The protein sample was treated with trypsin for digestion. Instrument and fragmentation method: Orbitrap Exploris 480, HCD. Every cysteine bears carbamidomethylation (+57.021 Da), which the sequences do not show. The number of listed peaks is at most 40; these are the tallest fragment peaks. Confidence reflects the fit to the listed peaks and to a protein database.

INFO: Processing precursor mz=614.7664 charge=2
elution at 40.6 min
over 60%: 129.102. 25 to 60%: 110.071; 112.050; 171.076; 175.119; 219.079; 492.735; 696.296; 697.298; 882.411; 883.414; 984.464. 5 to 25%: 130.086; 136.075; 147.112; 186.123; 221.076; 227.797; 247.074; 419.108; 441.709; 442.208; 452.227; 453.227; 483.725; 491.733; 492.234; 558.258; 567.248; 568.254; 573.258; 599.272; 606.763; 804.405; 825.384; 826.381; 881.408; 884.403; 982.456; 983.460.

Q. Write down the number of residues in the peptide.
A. It has 10 residues.

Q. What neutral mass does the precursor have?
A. 1227.518 Da, from (m/z − 1.00728) × 2.

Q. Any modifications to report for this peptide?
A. No reportable modification.

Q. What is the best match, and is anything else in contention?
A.
1. DMTGKEDNYR (99%)

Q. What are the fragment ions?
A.
219.079 a2
696.296 y5
175.119 y1
881.408 y7
247.074 b2
452.227 y3
492.234 y8^2 M+1
982.456 y8
136.075 imm. Y
567.248 y4
491.733 y8^2

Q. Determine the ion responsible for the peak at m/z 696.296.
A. The signal at m/z 696.296 is annotated y5: the last 5 residues (EDNYR), charge 1+.